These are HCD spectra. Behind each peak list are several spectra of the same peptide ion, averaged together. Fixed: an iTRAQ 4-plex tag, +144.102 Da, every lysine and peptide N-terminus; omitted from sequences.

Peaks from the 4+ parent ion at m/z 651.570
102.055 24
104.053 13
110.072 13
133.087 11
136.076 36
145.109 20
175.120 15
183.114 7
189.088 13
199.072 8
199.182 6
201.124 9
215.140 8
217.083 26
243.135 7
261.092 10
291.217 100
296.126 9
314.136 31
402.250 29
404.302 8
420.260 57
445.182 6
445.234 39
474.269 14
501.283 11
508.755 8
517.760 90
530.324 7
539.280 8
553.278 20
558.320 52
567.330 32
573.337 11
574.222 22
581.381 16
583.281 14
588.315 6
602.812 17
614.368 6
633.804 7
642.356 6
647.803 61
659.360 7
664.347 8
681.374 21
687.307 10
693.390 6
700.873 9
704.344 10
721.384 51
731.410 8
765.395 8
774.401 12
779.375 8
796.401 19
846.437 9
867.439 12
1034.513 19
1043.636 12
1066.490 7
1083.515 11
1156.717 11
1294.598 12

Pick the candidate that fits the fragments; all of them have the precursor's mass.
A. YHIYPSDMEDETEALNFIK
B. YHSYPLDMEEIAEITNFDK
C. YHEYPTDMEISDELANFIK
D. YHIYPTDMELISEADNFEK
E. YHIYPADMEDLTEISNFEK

Answer: D
The b and y ion matches total 5 for A, 2 for B, 3 for C, 16 for D and 7 for E.

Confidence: very high, 99%
Labelled peaks: 291.217 (y1), 420.260 (y2), 567.330 (y3), 681.374 (y4), 796.401 (y5), 867.439 (y6), 1083.515 (y8), 445.234 (b2), 558.320 (b3), 721.384 (b4), 1034.513 (b7), 517.760 (b7(2+)), 583.281 (b8(2+)), 1294.598 (b9), 647.803 (b9(2+)), 704.344 (b10(2+)), 402.250 (y2-18), 664.347 (y4-17), 779.375 (y5-17), 1066.490 (y8-17), 508.755 (b7-18(2+)), 530.324 (a3), 693.390 (a4), 183.114 (internal IS-18), 189.088 (internal TD-28), 199.072 (internal TD-18), 201.124 (internal IS), 215.140 (internal EL-28), 217.083 (internal TD), 243.135 (internal EL), 261.092 (internal ME), 296.126 (internal PTD-18), 314.136 (internal PTD), 445.182 (internal PTDM), 574.222 (internal PTDME), 687.307 (internal PTDMEL), 102.055 (immonium E), 104.053 (immonium M), 110.072 (immonium H), 136.076 (immonium Y), 145.109 (cleaved tag)